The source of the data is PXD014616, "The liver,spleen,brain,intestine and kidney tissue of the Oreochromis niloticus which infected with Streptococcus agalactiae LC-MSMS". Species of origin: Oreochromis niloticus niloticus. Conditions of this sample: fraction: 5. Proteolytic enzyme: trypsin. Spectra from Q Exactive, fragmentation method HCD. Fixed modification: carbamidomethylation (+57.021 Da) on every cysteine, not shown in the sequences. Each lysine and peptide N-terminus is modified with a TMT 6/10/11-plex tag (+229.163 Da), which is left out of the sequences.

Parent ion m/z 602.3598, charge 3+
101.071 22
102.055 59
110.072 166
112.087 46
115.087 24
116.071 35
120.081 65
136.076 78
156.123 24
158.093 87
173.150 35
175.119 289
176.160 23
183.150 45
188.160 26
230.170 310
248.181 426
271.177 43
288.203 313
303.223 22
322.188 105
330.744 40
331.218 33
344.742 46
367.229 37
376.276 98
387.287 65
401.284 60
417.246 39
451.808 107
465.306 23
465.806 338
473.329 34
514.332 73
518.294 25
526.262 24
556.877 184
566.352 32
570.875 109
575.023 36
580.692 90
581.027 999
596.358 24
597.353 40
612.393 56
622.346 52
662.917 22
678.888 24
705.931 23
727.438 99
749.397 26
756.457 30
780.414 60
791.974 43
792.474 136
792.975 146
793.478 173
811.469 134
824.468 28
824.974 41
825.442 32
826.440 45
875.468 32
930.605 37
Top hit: TKLEPIM(ox)TELR
Probability correct: 0.99
Elemental formula: C74[13C]8H143N17[15N]2O23S; Explained intensity: 52%; Backbone bonds with an ion: 10 of 10; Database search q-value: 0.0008
Assigned peaks: precursor-64^3 = 581.027; b4^2 = 465.806; y2 = 288.203; whole tag = 230.170; y1 = 175.119; y7-64 = 811.469; b6^2 = 570.875; y1-17 = 158.093; b5^2 = 514.332; b3^2 = 401.284; imm(E) = 102.055; b2^2 = 344.742; imm(R-17) = 112.087; y2-17 = 271.177; y3 = 417.246; b4 = 930.605; b1 = 331.218; y7 = 875.468; y4 = 518.294; precursor-18^3 = 596.358; a1 = 303.223